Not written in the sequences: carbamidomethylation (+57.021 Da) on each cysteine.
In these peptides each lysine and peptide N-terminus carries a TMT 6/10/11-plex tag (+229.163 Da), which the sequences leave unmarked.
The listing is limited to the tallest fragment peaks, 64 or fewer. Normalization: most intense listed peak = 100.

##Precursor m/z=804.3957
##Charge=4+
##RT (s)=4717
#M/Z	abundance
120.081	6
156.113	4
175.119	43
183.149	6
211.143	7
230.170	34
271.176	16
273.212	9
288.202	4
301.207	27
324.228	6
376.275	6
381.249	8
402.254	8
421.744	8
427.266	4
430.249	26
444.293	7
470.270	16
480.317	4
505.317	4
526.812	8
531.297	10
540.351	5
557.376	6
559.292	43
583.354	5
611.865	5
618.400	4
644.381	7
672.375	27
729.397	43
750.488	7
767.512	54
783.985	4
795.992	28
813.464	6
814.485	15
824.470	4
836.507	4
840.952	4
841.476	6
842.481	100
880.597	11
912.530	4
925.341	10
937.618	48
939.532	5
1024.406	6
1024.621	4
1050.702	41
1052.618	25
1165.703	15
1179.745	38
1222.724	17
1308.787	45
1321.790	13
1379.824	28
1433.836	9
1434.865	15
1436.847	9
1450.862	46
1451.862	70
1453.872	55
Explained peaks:
376.275 y1
824.470 y4
925.341 b5
1024.406 b6
230.170 intact tag
Top hit: MECCDVPAETLYDVLHDIEYRK (possible, 60%)
Another precursor seems to contribute: AEELGLPILGVLR, charge 2, m/z 805.00; its peaks: y1 175.119, y2 288.202, b2 430.249, y4 444.293, y5 557.376, b3 559.292, b4 672.375, b5 729.397, y7 767.512, b6 842.481, y8 880.597, y9 937.618, b7 939.532, y10 1050.702, b8 1052.618, b9 1165.703, y11 1179.745, b10 1222.724, y12 1308.787, b11 1321.790

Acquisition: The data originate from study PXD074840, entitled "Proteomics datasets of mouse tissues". The sample originates from Mus musculus. Conditions of this sample: strain: C57BL/6N; sex: male and female mixed in TMT set. The protein sample was treated with trypsin for digestion. The fragmentation method was HCD, and the measurements were made on Orbitrap Exploris 240.